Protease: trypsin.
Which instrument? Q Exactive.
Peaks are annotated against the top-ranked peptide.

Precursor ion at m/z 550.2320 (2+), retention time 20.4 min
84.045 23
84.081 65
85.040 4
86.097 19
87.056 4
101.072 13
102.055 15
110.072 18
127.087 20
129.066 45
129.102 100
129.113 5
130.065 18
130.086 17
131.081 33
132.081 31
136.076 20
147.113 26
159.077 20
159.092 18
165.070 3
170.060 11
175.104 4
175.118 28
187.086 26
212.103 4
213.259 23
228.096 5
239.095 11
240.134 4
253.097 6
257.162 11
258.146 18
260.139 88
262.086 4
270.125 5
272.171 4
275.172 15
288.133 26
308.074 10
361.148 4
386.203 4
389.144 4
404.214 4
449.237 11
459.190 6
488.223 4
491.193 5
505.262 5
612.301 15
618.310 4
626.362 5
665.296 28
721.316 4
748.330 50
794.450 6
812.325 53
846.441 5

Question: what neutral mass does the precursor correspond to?
Neutral mass: 1098.449 Da; formula: (m/z − 1.00728) × 2.

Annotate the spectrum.
147.113 (y1), 275.172 (y2), 404.214 (y3), 505.262 (y4), 665.296 (y5), 812.325 (y6), 288.133 (b2), 129.102 (y1-H2O), 130.086 (y1-NH3), 257.162 (y2-H2O), 258.146 (y2-NH3), 386.203 (y3-H2O), 748.330 (y6-CH4SO), 491.193 (y7-NH3^2), 270.125 (b2-H2O), 260.139 (a2), 84.045 (E-H2O immonium), 84.081 (K-NH3 immonium), 101.072 (Q immonium), 102.055 (E immonium), 159.092 (W immonium)

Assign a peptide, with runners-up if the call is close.
  TWM(ox)C(cam)TEQK (99%)

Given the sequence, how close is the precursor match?
Error in ppm: +1.8 (calculated m/z 550.2310).